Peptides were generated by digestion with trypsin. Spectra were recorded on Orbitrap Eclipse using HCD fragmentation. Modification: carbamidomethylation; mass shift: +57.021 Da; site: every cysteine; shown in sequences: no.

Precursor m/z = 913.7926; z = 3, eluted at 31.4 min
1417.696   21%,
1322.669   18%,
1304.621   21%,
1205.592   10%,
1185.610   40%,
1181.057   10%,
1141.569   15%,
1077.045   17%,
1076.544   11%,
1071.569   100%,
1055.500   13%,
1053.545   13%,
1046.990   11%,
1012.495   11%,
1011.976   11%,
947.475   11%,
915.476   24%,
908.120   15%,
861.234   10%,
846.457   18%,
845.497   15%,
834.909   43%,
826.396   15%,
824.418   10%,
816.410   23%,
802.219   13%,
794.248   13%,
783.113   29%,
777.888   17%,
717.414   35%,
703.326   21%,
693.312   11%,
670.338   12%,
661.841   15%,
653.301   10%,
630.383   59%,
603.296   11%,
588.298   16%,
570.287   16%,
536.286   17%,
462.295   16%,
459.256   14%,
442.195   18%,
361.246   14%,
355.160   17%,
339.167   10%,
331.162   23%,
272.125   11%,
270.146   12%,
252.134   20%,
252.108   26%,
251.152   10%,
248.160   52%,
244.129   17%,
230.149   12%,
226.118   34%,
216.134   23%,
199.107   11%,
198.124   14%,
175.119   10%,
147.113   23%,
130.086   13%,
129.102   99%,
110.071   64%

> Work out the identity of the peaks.
imm(H) 110.07, y1-H2O 129.10, y1-NH3 130.09, y1 147.11, b2-H2O 198.12, b2-NH3 199.11, b2 216.13, int PQ 226.12, y2-H2O 230.15, int KD 244.13, y2 248.16, int LH 251.15, int HN 252.11, int PAT-H2O 252.13, int PAT 270.15, b3 331.16, int PQE 355.16, y3 361.25, int PQES 442.20, b4 459.26, y4 462.30, y10²⁺ 536.29, b5-H2O 570.29, b5 588.30, y6 630.38, y12²⁺ 661.84, b6 703.33, y7 717.41, b14²⁺ 777.89, b7 816.41, y16-NH3²⁺ 824.42, b15-NH3²⁺ 826.40, b15²⁺ 834.91, y8 846.46, parent-NH3³⁺ 908.12, b8 915.48, b18²⁺ 1011.98, b19-NH3²⁺ 1046.99, y10-H2O 1053.55, b19²⁺ 1055.50, y10 1071.57, y20²⁺ 1076.54, y20²⁺ isotope 1077.05, b22-H2O²⁺ 1181.06, y11 1185.61, b12 1304.62, y12 1322.67, b13 1417.70

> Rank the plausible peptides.
* SKDKEDLVCSAALHNPQESPATLTK - 99%

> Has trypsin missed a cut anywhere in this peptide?
The missed-cleavage count is 2, with no cut after K2 and K4.

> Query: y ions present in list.
y1, y2, y3, y4, y6, y7, y8, y10, y11, y12 and y20.